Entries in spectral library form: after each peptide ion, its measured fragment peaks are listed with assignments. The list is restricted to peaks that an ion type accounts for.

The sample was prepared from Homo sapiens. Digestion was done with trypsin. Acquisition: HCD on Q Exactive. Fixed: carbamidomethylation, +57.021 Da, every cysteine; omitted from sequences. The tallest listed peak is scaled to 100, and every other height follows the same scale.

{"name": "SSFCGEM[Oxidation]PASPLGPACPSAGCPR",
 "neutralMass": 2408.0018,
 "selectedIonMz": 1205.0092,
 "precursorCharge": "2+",
 "peak_list": {"1339.62": [100.0, "y13+"], "1594.75": [71.6, "y16+"], "1129.48": [61.1, "y11+"], "744.34": [56.5, "y7+"], "1072.46": [38.3, "y10+"], "1426.65": [33.0, "y14+"], "272.17": [25.1, "y2+"], "489.22": [17.1, "y4+"], "347.10": [15.5, "internal CGE"], "904.38": [15.5, "y8+"], "494.13": [15.1, "internal CGEM[Oxidation]"], "334.11": [12.0, "internal GEM[Oxidation]"], "120.08": [9.1, "immonium F"], "1173.01": [9.0, "p-CH4SO++"], "815.27": [8.8, "b7+"], "668.23": [8.1, "b6+"], "560.26": [6.5, "y5+"], "1242.57": [6.5, "y12+"], "650.22": [6.4, "b6-H2O+"], "316.10": [6.3, "internal GEM[Oxidation]-H2O"], "797.26": [6.3, "b7-H2O+"], "1497.68": [6.2, "y15+"], "304.13": [6.1, "b3-H2O+"], "1577.72": [6.1, "y16-NH3+"], "751.26": [5.6, "b7-CH4SO+"], "975.42": [5.3, "y9+"], "256.13": [5.1, "internal PAS"], "175.12": [4.8, "y1+"], "797.87": [4.6, "y16++"]}}
Conf.: 99%

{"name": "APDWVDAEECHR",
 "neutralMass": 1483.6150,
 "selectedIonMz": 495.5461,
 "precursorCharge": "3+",
 "peak_list": {"916.36": [100.0, "y7+"], "175.12": [86.5, "y1+"], "141.10": [81.4, "a2+"], "472.20": [65.7, "y3+"], "601.26": [60.3, "y4+"], "801.33": [41.4, "y6+"], "1015.43": [39.4, "y8+"], "730.29": [37.0, "y5+"], "159.09": [33.8, "immonium W"], "399.16": [23.4, "internal PDW"], "401.17": [23.1, "y6++"], "169.10": [21.5, "b2+"]}}
Conf.: 99%